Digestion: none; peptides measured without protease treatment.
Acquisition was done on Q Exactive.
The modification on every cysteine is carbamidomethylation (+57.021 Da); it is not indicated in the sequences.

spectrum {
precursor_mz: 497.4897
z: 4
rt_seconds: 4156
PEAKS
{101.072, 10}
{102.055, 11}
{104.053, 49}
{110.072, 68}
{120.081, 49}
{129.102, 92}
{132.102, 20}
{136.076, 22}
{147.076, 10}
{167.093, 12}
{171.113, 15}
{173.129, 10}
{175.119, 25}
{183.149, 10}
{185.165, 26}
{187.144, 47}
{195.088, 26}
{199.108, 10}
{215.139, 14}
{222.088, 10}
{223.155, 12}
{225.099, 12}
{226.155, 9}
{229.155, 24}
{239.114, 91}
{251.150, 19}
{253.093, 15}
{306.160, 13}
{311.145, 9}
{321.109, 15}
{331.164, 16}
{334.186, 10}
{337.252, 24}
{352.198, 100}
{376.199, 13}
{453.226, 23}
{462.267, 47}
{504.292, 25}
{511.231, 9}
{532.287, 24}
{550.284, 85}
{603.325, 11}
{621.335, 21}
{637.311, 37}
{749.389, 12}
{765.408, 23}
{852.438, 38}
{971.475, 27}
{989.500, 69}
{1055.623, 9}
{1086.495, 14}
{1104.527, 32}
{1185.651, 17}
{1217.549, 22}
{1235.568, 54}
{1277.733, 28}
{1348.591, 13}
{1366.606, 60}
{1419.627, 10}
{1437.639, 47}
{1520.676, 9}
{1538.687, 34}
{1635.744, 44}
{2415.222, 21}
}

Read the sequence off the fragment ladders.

Taking the precursor at m/z 497.4897 with its charge of 4+, we get a neutral mass of 1985.930 Da.

The y ladder begins at 19.018 (water plus a proton) and is read from the C-terminus:
y1 175.119: +156.101 = R
y2 306.160: +131.041 = M
y3 453.226: +147.066 = F
y4 550.284: +97.058 = P
y5 637.311: +87.027 = S
y6 765.408: +128.097 = K
y7 852.438: +87.030 = S
y8 989.500: +137.062 = H
y9 1104.527: +115.027 = D
y10 1235.568: +131.041 = M
y11 1366.606: +131.038 = M
y13 1538.687: +172.081 = a gap that fits A + T (order open)
y14 1635.744: +97.057 = P
The gap from the last y ion to the whole peptide (MH+) is 351.19, which corresponds to a gap, left open

b series read N-terminus first; origin at a proton (1.007):
b2 239.114: +238.107 = a gap that fits H + T (order open)
b3 352.198: +113.084 = L/I
b? 621.335: +269.137 = a gap, left open

Combined: (238.107 Da)LP(172.081 Da)MMDHSKSPFMR. These steps give only the mass of each gap. Any L could be I.

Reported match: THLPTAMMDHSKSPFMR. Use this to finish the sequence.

238.107 Da is TH, whose residues add up to 238.107.
172.081 Da is TA, whose residues add up to 172.085.
Its calculated mass is 1985.927 Da, and the precursor gives 1985.930.

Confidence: firm
Identified fragments:
mz,ion
175.12,y(1)
306.16,y(2)
453.23,y(3)
550.28,y(4)
637.31,y(5)
765.41,y(6)
852.44,y(7)
989.50,y(8)
1104.53,y(9)
1235.57,y(10)
1366.61,y(11)
1538.69,y(13)
1635.74,y(14)
239.11,b(2)
352.20,b(3)
621.34,b(6)
1217.55,y(10)-H2O
1348.59,y(11)-H2O
1520.68,y(13)-H2O
334.19,b(3)-H2O
532.29,b(5)-H2O
603.33,b(6)-H2O
171.11,internal PT-CO
199.11,internal PT
223.16,internal HL-CO
225.10,internal HS
251.15,internal HL
253.09,internal DH
104.05,imm. M
110.07,imm. H
120.08,imm. F